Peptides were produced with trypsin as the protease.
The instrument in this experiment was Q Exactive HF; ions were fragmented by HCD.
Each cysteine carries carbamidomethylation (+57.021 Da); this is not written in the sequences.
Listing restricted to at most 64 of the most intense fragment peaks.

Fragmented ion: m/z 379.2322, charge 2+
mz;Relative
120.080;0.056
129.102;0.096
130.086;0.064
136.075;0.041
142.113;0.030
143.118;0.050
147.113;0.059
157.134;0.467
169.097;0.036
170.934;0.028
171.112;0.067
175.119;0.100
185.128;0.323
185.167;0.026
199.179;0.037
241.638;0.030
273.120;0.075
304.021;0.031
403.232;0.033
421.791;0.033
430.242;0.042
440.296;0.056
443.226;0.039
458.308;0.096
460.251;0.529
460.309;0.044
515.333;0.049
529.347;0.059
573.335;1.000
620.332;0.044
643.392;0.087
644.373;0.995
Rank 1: IALGIRD
Match confidence: 0.65
Close rivals: IALGLDR (confidence 0.15)
More than one sequence is compatible with the scan.
Precursor neutral mass: 756.450 Da
Fragment ions (first sequence):
403.232  y3
460.251  y4
573.335  y5
644.373  y6
185.128  b2
273.120  y2-NH3
443.226  y4-NH3
157.134  a2
143.118  int(LG-CO)
171.112  int(LG)
440.296  int(LGIR)